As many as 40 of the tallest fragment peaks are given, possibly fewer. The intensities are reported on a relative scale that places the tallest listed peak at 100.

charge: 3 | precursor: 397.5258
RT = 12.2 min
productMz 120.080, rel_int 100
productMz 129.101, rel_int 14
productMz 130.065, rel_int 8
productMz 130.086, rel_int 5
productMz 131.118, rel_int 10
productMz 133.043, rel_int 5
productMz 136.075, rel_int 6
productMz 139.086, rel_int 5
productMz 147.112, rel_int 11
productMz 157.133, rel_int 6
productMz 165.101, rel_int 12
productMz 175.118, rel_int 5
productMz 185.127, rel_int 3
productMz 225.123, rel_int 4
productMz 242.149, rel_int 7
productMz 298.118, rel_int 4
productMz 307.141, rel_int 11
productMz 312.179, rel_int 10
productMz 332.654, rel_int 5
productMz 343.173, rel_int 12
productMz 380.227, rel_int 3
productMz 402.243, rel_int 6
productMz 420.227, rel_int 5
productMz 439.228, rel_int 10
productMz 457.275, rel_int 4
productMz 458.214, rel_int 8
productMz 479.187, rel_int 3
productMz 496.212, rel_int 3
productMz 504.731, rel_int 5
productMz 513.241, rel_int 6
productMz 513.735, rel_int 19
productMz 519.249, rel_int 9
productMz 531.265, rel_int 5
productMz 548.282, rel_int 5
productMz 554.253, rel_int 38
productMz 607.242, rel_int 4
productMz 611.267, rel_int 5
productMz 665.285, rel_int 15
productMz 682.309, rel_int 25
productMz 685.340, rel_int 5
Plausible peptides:
* FQTEHQIC[+57.0215]K | very high
Modifications: carbamidomethylation on C8
Molecular formula: C51H79N15O16S
Calculated mass: 1189.5550 Da
Precursor mass error: +0.5 ppm
Source protein: C3H1-type domain-containing protein (CELE_T26A8.4, Q22805)
Protein positions: 164-172
Precursor neutral mass: 1189.556 Da
Order taken from the database: F1-Q2, T3-E4
Assignments:
mz,ion
120.08,imm. F
129.10,y1-H2O
130.09,y1-NH3
133.04,imm. C(cam)
147.11,y1
242.15,internal QI
307.14,y2
343.17,y5 2+
420.23,y3
458.21,y7 2+
496.21,internal QTEH
513.24,y8-H2O 2+
513.74,y8-NH3 2+
548.28,y4
685.34,y5

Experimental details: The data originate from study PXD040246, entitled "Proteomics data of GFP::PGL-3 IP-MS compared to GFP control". Species sampled: Caenorhabditis elegans. Recorded for this sample: material: embryos; treatment: heat stress (26 °C); extract: GFP-Trap immunoprecipitation. Digestion protease: trypsin. Spectra were recorded on Orbitrap Exploris 480 using HCD fragmentation.